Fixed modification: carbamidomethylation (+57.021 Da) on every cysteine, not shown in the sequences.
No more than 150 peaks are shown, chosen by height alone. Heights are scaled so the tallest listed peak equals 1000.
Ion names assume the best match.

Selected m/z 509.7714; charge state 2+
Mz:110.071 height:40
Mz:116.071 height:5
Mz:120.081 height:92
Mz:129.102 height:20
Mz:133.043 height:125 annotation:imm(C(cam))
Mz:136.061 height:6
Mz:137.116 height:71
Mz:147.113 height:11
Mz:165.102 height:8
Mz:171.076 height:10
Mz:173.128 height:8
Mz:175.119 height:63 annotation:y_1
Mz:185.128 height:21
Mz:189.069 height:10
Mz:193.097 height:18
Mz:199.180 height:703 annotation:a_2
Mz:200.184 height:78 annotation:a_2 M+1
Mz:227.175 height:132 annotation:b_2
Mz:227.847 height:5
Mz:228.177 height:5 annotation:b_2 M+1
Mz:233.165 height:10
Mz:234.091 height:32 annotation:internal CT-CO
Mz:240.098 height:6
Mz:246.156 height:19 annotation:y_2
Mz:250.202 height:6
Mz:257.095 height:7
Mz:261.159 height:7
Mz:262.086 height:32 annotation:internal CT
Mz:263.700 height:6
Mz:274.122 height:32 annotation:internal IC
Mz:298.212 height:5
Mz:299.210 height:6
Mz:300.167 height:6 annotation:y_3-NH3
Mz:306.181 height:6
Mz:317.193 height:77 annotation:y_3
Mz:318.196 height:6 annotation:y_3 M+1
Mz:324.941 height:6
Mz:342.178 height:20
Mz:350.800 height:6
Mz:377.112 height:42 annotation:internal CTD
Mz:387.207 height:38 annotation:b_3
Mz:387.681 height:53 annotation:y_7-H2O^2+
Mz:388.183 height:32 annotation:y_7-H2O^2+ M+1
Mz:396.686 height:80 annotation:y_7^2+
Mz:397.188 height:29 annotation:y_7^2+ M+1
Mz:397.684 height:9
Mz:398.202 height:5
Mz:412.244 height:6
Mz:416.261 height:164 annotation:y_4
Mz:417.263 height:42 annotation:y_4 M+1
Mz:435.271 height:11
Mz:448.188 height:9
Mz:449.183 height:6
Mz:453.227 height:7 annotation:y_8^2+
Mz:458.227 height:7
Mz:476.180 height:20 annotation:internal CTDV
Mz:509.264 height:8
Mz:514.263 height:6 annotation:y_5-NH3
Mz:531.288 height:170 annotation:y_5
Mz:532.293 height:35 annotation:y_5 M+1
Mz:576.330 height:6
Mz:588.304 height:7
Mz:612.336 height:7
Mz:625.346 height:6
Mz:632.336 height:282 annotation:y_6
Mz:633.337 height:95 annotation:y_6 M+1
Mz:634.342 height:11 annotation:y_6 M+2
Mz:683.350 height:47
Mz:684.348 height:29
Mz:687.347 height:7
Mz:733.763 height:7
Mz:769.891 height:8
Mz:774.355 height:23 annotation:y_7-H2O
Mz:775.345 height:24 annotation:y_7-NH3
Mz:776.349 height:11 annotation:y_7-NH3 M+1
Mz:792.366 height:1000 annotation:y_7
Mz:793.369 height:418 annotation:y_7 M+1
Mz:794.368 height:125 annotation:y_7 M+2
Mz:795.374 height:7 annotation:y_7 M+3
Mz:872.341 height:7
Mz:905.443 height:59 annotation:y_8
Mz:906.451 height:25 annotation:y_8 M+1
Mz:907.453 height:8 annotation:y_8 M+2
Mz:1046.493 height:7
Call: LICTDVAAR
Estimated confidence: 0.80
Other candidates: LLCTDVAAR - 0.15
Neutral mass: 1017.528 Da

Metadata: The sample originates from Homo sapiens. Recorded for this sample: extract: whole proteome; method: triplex SILAC (light/medium/heavy), basic reversed-phase fractionation, Q Exactive; silac mix: light DMSO, medium lenalidomide 1 uM, heavy lenalidomide 10 uM; fraction: 02. Fragmentation used: HCD.